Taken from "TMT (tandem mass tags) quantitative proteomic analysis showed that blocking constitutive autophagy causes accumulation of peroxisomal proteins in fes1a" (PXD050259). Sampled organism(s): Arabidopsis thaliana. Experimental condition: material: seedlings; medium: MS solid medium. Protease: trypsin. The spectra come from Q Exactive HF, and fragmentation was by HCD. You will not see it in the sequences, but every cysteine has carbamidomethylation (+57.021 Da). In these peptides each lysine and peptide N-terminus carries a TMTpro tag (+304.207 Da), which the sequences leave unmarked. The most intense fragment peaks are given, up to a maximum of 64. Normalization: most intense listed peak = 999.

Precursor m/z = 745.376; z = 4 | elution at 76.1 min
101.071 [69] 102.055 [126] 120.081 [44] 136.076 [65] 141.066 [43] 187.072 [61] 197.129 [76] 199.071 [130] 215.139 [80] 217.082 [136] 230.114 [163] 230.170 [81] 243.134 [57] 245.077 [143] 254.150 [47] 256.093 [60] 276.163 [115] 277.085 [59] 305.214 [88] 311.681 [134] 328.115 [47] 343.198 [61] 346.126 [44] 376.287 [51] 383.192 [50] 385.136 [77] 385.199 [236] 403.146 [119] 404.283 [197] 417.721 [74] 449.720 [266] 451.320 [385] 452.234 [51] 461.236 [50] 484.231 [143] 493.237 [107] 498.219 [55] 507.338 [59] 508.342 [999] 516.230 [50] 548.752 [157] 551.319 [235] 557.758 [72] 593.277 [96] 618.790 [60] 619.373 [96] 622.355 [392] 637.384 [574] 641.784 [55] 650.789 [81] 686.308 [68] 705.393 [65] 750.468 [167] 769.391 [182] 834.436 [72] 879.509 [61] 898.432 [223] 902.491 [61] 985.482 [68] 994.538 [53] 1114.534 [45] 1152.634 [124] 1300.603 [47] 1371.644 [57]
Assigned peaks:
451.320  y1+
508.342  y2+
637.384  y3+
750.468  y4+
879.509  y5+
994.538  y6+
404.283  b1+
551.319  b2+
622.355  b3+
769.391  b4+
898.432  b5+
619.373  y3-H2O+
705.393  b4-CH4SO+
834.436  b5-CH4SO+
376.287  a1+
187.072  internal-AD
197.129  internal-LT-H2O
199.071  internal-ES-H2O
215.139  internal-LT
217.082  internal-ES
230.114  internal-TQ
243.134  internal-EL
245.077  internal-DE
277.085  internal-M[+15.9949]E
328.115  internal-ESE-H2O
343.198  internal-LTQ
346.126  internal-ESE
403.146  internal-SEAD
101.071  imm(Q)
102.055  imm(E)
305.214  intact tag
Peptide call: VM[+15.9949]AM[+15.9949]ESEADALTQIGTDELEGK
P(correct): 99%
Calculated mass: 2977.4757 Da; Cleavages seen: 11 of 21; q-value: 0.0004; Precursor neutral mass: 2977.475 Da; Order taken from the database: S6-T16